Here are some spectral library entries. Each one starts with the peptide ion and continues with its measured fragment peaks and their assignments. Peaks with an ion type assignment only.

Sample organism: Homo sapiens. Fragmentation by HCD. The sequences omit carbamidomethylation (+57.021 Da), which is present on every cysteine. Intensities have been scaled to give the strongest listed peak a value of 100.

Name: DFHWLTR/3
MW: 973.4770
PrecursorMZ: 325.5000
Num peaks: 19
110.072 39 immonium H
120.081 16 immonium F
158.093 7 y1-NH3
159.092 15 immonium W
175.119 29 y1
235.108 17 a2
257.140 9 int FH-CO
259.140 10 y2-NH3
276.167 100 y2
279.656 4 y4-NH3++
285.135 26 int FH
347.693 5 y5-H2O++
356.699 33 y5++
371.241 6 y3-H2O
382.151 8 b3-H2O
389.251 33 y3
400.162 10 b3
430.233 4 y6++
575.331 64 y4
Confidence in the match: near certain

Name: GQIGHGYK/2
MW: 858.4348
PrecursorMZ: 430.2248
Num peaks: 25
110.072 7 immonium H
129.103 14 y1-H2O
130.087 11 y1-NH3
147.114 16 y1
158.094 4 a2
169.062 48 b2-NH3
186.089 100 b2
195.089 12 int GH
252.111 11 int GHG
299.173 4 b3
308.174 9 int IGH
310.178 8 y2
337.687 10 y6++
358.154 4 int HGY
365.196 9 int IGHG
367.200 36 y3
393.204 37 y7-NH3++
415.175 10 int GHGY
421.715 9 precursor-NH3++
476.229 5 b5-NH3
504.261 21 y4
561.282 84 y5
674.367 93 y6
685.348 4 a7
713.341 5 b7
Confidence in the match: near certain

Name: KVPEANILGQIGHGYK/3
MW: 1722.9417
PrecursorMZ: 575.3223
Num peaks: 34
129.103 100 y1-H2O
186.089 8 int AN
199.109 10 int PE-CO
227.104 17 int PE
228.172 14 b2
298.142 16 int PEA
299.173 7 int ANI
367.201 13 y3
412.185 29 int PEAN
430.227 5 y8++
486.770 5 y9++
499.603 7 y14+++
499.938 9 y14+++ isotope
504.260 11 y4
525.268 30 int PEANI
561.282 32 y5
622.324 17 b6-NH3
638.356 7 int PEANIL
639.351 32 b6
674.366 22 y6
724.440 7 a7
735.412 6 b7-NH3
740.392 9 y14-NH3++
748.901 44 y14++
749.402 47 y14++ isotope
752.435 31 b7
785.404 6 y7-NH3
802.425 7 y7
842.429 7 y8-NH3
859.447 86 y8
972.533 41 y9
1085.618 6 y10
1199.661 6 y11
1270.700 7 y12
Confidence in the match: near certain

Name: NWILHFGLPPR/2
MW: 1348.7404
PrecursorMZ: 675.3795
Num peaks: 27
110.072 25 immonium H
120.081 11 immonium F
159.092 16 immonium W
175.119 15 y1
251.150 11 int LH
255.146 9 y2-NH3
272.173 20 y2
273.135 69 a2
284.104 11 b2-NH3
301.130 91 b2
352.198 27 y3-NH3
369.226 51 y3
412.234 29 y7++
414.214 55 b3
468.775 12 y8++
525.316 14 y9++
527.300 5 b4
539.332 56 y5
664.357 5 b5
666.868 6 precursor-NH3++
686.400 76 y6
823.457 100 y7
868.445 5 b7
936.544 74 y8
981.530 5 b8
982.526 5 b8 isotope
1049.628 45 y9
Confidence in the match: near certain

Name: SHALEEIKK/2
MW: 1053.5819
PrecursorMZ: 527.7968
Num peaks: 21
110.072 5 immonium H
129.102 56 y1-H2O
130.086 7 y1-NH3
147.113 9 y1
185.129 4 int AL
197.103 6 a2
225.098 100 b2
242.185 5 int IK
275.208 9 y2
296.136 33 b3
372.176 7 int LEE
388.291 8 y3
409.220 9 b4
443.211 10 int ALEE
484.280 17 y8++
538.259 9 b5
646.380 7 y5
667.303 31 b6
759.458 20 y6
780.387 18 b7
830.496 64 y7
Confidence in the match: near certain